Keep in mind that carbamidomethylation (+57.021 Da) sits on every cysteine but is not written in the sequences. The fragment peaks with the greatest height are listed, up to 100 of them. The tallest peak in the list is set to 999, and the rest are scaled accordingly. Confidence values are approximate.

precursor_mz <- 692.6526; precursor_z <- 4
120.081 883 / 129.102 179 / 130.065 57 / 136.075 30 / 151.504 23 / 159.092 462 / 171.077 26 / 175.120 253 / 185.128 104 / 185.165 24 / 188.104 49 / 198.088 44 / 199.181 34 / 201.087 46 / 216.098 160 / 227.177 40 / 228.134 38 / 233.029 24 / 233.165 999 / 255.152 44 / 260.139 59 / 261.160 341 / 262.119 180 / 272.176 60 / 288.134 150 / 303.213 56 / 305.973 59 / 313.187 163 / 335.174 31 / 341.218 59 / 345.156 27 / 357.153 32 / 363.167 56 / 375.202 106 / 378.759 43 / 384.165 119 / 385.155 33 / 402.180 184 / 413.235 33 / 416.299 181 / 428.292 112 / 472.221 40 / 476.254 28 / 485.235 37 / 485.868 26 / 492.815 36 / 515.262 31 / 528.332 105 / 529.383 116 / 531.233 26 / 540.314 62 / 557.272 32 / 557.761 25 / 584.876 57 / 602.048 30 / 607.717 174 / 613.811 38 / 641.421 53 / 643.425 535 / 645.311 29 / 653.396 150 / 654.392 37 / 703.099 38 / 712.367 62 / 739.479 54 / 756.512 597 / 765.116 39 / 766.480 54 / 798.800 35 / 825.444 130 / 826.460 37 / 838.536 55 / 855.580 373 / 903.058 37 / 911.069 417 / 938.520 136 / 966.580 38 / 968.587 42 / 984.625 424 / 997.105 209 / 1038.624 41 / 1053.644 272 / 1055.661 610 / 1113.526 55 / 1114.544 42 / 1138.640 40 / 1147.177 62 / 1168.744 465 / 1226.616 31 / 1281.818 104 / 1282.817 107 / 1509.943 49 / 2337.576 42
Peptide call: IFNTWLGDPSKNLLLAEVINIIKR, very strong
Mods: none
Precursor error: +0.6 ppm
Share of listed intensity explained: 84%
Bond coverage: 18 of 23
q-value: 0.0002
Protein: 4-aminobutyrate aminotransferase, mitochondrial (ABAT, P80404)
Location: 378-401
Measured neutral mass: 2766.581 Da
Order taken from the database: I1-F2, P9-L13
Peak labels:
- 120.081: imm(F)
- 159.092: imm(W)
- 175.120: y1
- 185.128: LA internal
- 188.104: NT-CO internal
- 198.088: NT-H2O internal
- 199.181: LL-CO internal
- 201.087: AE internal
- 216.098: NT internal
- 227.177: LL internal
- 228.134: NL internal
- 233.165: a2
- 260.139: TW-CO internal
- 261.160: b2
- 262.119: FN internal
- 288.134: TW internal
- 303.213: y2
- 313.187: PSK internal
- 341.218: NLL internal
- 345.156: FNT-H2O internal
- 363.167: FNT internal
- 375.202: b3
- 378.759: y6(2+)
- 384.165: NTW-H2O internal
- 402.180: NTW internal
- 416.299: y3
- 428.292: y7(2+)
- 472.221: WLGD internal
- 476.254: b4
- 492.815: y8(2+)
- 515.262: NTWL internal
- 528.332: y9(2+)
- 529.383: y4
- 540.314: PSKNL internal
- 584.876: y10(2+)
- 607.717: y16(3+)
- 641.421: y11(2+)
- 643.425: y5
- 645.311: b5-NH3
- 653.396: PSKNLL internal
- 739.479: y6-NH3
- 756.512: y6
- 855.580: y7
- 911.069: y16(2+)
- 968.587: y17(2+)
- 984.625: y8
- 997.105: y18(2+)
- 1038.624: y9-NH3
- 1053.644: y19(2+)
- 1055.661: y9
- 1168.744: y10
- 1281.818: y11
- 1282.817: y11 iso1

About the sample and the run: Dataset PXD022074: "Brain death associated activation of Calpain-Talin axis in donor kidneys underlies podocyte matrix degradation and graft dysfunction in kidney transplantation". The biological source of the sample is Homo sapiens. Recorded for this sample: run type: fraction series; material: kidney cortex biopsy, pooled; fraction: gel slice 13. Enzyme: trypsin. Acquisition was done on Q Exactive HF.